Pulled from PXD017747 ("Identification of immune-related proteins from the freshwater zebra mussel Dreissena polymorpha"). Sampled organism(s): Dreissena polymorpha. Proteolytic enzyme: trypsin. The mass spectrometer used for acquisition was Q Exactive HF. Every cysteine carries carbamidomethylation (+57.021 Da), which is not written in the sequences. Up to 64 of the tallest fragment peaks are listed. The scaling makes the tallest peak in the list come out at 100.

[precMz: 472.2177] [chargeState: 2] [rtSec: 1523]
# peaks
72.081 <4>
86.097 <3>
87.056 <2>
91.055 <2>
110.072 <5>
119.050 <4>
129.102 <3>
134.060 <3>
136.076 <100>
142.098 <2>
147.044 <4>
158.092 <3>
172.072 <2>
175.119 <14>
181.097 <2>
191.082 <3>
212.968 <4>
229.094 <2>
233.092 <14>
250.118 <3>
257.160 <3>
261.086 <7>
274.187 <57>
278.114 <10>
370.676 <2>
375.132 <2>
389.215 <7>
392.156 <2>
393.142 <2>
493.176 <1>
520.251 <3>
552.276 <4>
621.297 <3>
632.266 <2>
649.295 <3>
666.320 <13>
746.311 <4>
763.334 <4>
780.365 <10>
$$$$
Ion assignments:
72.08: imm V
87.06: imm N
136.08: imm Y
158.09: y1-NH3
175.12: y1
229.09: internal NN
250.12: a2
257.16: y2-NH3
261.09: b2-NH3
274.19: y2
278.11: b2
375.13: b3-NH3
389.22: y3
392.16: b3
393.14: internal NYD
552.28: y4
649.30: y5-NH3
666.32: y5
763.33: y6-NH3
780.37: y6
Candidate: YNNYDVR
Certainty: secure
Formula: C41H58N12O14 | Calculated mass: 942.4195 Da | Explained intensity: 79% | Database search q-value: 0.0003 | Measured neutral mass: 942.421 Da | Order not shown by the fragments: none